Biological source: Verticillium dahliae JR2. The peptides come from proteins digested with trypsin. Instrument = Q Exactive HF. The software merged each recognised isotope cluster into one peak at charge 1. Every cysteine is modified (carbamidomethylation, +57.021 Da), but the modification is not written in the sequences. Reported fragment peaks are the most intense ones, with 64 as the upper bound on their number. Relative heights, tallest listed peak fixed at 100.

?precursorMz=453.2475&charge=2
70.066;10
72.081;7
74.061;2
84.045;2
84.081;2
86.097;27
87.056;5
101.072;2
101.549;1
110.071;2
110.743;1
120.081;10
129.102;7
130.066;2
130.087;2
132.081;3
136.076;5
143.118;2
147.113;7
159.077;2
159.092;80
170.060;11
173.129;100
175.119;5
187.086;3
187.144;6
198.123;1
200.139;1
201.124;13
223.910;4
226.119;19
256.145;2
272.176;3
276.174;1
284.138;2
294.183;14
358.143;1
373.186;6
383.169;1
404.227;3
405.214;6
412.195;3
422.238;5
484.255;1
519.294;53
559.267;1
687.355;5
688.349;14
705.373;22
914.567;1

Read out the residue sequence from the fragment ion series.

The precursor ion at m/z 453.2475 carries charge 2+, so its neutral mass is 904.480 Da.

Reading the y ions from the C-terminus, with water plus a proton (19.018) as the start:
y1 147.113: +128.095 = K
y2 294.183: +147.070 = F
y3 422.238: +128.055 = Q
y4 519.294: +97.056 = P
y5 705.373: +186.079 = W
From the final y ion to the whole peptide (MH+): 200.11 = a gap consistent with L/I + S, or T + V

Start at 1.007 (a proton) and follow the b series from the N-terminus:
b2 201.124: +200.117 = a gap consistent with L/I + S, or T + V
b4 484.255: +283.131 = a gap consistent with P + W
The gap from the last b ion to the whole peptide (MH+, less water) is 403.22, which corresponds to an unassigned stretch

Result: {200.117}WPQFK, incomplete where a mass is shown.

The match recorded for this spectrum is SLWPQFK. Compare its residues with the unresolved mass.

200.117 Da is SL, whose residues add up to 200.116.
Whole peptide: calculated 904.481 Da, measured 904.480.

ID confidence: near certain
Identified fragments: [(173.129, "a2"), (159.092, "immonium W"), (519.294, "y4"), (86.097, "immonium L/I"), (705.373, "y5"), (226.119, "int. PQ"), (294.183, "y2"), (688.349, "y5-NH3"), (201.124, "b2"), (120.081, "immonium F"), (70.066, "immonium P"), (147.113, "y1"), (129.102, "y1-H2O"), (405.214, "y3-NH3"), (373.186, "int. PQF"), (422.238, "y3"), (412.195, "int. WPQ"), (404.227, "y3-H2O"), (130.087, "y1-NH3"), (101.072, "immonium Q"), (84.081, "immonium K-NH3"), (84.045, "immonium Q-NH3"), (284.138, "int. WP"), (256.145, "int. WP-CO"), (559.267, "int. WPQF"), (484.255, "b4"), (198.123, "int. PQ-CO")]